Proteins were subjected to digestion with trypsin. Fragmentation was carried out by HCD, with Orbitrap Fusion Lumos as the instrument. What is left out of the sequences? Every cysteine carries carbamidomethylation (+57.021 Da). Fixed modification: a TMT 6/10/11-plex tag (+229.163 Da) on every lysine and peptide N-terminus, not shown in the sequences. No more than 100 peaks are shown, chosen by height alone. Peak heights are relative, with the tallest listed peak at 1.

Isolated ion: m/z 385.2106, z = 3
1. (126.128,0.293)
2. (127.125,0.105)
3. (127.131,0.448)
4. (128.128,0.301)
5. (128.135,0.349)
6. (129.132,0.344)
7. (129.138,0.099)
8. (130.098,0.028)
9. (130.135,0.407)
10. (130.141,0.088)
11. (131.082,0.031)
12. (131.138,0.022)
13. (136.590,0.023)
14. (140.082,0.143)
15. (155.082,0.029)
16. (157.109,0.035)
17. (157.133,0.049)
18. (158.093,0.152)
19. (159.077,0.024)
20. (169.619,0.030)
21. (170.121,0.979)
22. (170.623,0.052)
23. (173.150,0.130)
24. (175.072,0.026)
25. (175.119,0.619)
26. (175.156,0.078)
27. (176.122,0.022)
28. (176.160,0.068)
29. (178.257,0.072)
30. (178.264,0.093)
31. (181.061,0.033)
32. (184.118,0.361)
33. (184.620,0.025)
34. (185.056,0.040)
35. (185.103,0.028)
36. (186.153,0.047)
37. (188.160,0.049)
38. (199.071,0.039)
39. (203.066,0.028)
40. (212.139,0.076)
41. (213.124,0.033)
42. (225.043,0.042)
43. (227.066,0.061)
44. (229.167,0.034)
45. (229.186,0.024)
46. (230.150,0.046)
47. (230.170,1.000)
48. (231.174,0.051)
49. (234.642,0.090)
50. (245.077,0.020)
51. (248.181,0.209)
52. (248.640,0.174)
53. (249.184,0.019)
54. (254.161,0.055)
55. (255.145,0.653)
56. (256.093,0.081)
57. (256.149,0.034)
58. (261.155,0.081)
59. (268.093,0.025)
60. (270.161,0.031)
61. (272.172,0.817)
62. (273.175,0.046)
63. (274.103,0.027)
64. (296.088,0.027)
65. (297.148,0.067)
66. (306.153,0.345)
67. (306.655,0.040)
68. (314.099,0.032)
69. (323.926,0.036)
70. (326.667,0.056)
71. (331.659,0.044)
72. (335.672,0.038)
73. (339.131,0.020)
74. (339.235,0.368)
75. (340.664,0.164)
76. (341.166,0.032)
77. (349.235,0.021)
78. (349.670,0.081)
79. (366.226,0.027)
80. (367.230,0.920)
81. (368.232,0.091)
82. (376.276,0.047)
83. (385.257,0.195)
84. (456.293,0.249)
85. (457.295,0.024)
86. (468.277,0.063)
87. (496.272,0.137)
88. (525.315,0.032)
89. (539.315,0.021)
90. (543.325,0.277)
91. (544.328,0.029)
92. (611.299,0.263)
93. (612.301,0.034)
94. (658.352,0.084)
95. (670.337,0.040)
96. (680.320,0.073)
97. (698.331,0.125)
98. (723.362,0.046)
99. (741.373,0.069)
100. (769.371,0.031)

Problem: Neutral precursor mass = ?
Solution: Result 1152.610 Da; calc: (m/z − 1.00728) × 3.

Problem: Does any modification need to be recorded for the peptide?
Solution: No modification to report.

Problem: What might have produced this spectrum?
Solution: HEDSAIPR
ID confidence: firm

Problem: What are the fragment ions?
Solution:
- 230.17: cleaved tag
- 367.23: b1
- 272.17: y2
- 255.15: y2-NH3
- 175.12: y1
- 127.13: tag reporter
- 130.14: tag reporter
- 339.24: a1
- 184.12: b1 2+
- 128.14: tag reporter
- 306.15: b3 2+
- 129.13: tag reporter
- 128.13: tag reporter
- 126.13: tag reporter
- 543.33: y5
- 611.30: b3
- 456.29: y4
- 248.64: b2 2+
- 340.66: b4-H2O 2+
- 158.09: y1-NH3
- 496.27: b2
- 698.33: b4
- 127.13: tag reporter
- 129.14: tag reporter
- 368.23: b1 M+1
- 130.14: tag reporter
- 658.35: y6
- 349.67: b4 2+
- 256.09: internal DSA-H2O
- 680.32: b4-H2O
- 741.37: a5
- 297.15: b3-H2O 2+
- 468.28: a2
- 227.07: internal ED-H2O
- 254.16: y2-H2O
- 231.17: cleaved tag M+1
- 273.18: y2 M+1
- 306.66: b3 2+ M+1
- 185.06: internal DS-H2O
- 670.34: a4
- 157.11: y1-H2O
- 612.30: b3 M+1
- 256.15: y2-NH3 M+1
- 341.17: b4-H2O 2+ M+1
- 525.32: y5-H2O
- 131.08: internal SA-CO
- 769.37: b5
- 544.33: y5 M+1
- 203.07: internal DS
- 274.10: internal DSA
- 175.07: internal DS-CO
- 184.62: b1 2+ M+1
- 457.30: y4 M+1
- 159.08: internal SA
- 136.59: y2 2+
- 176.12: y1 M+1
- 131.14: tag reporter
- 245.08: internal ED

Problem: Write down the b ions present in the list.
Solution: b1, b2, b3, b4 and b5.

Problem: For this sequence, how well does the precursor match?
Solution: The m/z should be 385.2103 in theory, so the error is +0.8 ppm.

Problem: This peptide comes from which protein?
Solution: Cell division cycle 5-like protein (Cdc5l, A0A9J7EZX4), residues 758 to 765; number of other genes with the same peptide: 1.